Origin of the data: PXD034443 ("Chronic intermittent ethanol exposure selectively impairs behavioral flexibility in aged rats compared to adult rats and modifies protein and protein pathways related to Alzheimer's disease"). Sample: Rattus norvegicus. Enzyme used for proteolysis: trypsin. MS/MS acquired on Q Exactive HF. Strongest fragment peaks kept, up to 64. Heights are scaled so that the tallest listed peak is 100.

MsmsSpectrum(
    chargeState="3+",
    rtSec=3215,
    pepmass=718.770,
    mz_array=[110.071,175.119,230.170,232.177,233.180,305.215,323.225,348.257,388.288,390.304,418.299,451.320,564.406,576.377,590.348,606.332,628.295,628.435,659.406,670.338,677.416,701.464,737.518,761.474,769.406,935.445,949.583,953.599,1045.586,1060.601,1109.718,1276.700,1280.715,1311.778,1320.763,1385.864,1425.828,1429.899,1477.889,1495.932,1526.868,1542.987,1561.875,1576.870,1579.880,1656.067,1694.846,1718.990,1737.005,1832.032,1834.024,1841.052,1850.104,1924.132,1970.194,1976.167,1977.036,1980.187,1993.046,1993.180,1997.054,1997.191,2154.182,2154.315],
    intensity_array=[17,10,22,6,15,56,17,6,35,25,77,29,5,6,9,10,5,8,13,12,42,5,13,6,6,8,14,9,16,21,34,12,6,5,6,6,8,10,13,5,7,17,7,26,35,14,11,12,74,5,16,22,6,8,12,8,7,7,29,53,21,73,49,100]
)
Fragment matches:
- y1, 451.320
- y3, 677.416
- y4, 1109.718
- y6, 1311.778
- y7, 1425.828
- y8, 1526.868
- y10, 1737.005
- b1, 418.299
- b3, 628.435
- b7, 1045.586
- b8, 1477.889
- y3-18, 659.406
- y10-18, 1718.990
- a1, 390.304
- internal PLTNSD, 628.295
- intact tag, 305.215
Best match: [TMTpro]-LPLTNSDK[TMTpro]PEK[TMTpro]
Assignment confidence: 99%
Other contenders: nothing close
Calculated mass: 2153.2878 Da
Matched intensity: 34%
Backbone bonds with an ion: 7 of 10
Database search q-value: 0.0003
Taxon: Rattus norvegicus